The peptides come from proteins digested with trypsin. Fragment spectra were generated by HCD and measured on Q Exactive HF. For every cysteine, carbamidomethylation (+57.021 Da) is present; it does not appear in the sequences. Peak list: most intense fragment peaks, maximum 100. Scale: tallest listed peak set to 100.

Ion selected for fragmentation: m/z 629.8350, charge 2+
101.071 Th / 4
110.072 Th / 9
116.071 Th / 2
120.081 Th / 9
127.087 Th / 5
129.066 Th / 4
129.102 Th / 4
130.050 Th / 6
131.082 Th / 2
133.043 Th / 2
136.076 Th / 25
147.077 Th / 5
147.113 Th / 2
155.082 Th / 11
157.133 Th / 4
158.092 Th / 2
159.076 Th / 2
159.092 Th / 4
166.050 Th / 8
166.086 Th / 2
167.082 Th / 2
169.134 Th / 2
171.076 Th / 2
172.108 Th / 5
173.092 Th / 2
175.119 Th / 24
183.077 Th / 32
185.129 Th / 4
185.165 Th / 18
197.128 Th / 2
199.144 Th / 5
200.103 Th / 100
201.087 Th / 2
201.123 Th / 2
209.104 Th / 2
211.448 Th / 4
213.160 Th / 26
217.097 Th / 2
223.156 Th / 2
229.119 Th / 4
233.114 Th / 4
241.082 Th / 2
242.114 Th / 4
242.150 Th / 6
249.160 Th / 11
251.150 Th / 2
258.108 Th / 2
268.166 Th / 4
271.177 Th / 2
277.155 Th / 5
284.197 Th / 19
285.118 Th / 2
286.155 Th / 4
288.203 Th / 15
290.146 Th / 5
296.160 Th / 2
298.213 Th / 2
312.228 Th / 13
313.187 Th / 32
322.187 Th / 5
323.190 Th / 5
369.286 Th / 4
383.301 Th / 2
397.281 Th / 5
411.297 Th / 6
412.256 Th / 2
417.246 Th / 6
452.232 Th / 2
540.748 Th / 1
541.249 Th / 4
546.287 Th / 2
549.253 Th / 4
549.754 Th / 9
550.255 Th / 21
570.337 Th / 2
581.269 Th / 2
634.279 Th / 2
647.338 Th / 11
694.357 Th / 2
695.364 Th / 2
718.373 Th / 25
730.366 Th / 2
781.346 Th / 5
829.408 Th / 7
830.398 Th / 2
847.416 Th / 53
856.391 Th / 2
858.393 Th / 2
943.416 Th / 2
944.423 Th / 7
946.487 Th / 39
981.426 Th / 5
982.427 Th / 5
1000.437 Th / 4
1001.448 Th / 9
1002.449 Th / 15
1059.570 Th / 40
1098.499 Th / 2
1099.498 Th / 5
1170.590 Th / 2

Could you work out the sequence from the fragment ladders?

Charge 2+ and m/z 629.8350 put the neutral mass of the precursor at 1257.655 Da.

We read the y series from the C-terminus, starting from water plus a proton (19.018):
y1 175.119: +156.101 = R
y2 288.203: +113.084 = L/I
y3 417.246: +129.043 = E
y4 546.287: +129.041 = E
y5 647.338: +101.051 = T
y6 718.373: +71.035 = A
y7 847.416: +129.043 = E
y8 946.487: +99.071 = V
y9 1059.570: +113.083 = L/I
Last y ion to whole peptide (MH+): 199.09 = a mass that would fit A + Q

Series: b; read from: N-terminus; start: a proton (1.007):
b2 200.103: +199.096 = a mass that would fit A + Q
b3 313.187: +113.084 = L/I
b4 412.256: +99.069 = V

What the steps support is <199.096>LVEATEELR; they leave the rest open. Read L as L or I.

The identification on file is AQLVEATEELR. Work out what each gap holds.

199.096 = AQ (calculated 199.096)
The whole peptide comes to 1257.656 Da, against 1257.655 measured.

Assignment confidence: confident, 99%
Matched peaks:
- y1, 175.119
- y2, 288.203
- y3, 417.246
- y4, 546.287
- y5, 647.338
- y6, 718.373
- y7, 847.416
- y8, 946.487
- y9, 1059.570
- b2, 200.103
- b3, 313.187
- b4, 412.256
- y1-NH3, 158.092
- y2-NH3, 271.177
- y7-H2O, 829.408
- y7-NH3, 830.398
- y10-NH3, 1170.590
- b2-NH3, 183.077
- b3-NH3, 296.160
- a2, 172.108
- int. AT-H2O, 155.082
- int. AT, 173.092
- int. LV-CO, 185.165
- int. EA, 201.087
- int. VE-CO, 201.123
- int. LV, 213.160
- int. VE, 229.119
- int. QL, 242.150
- immonium Q, 101.071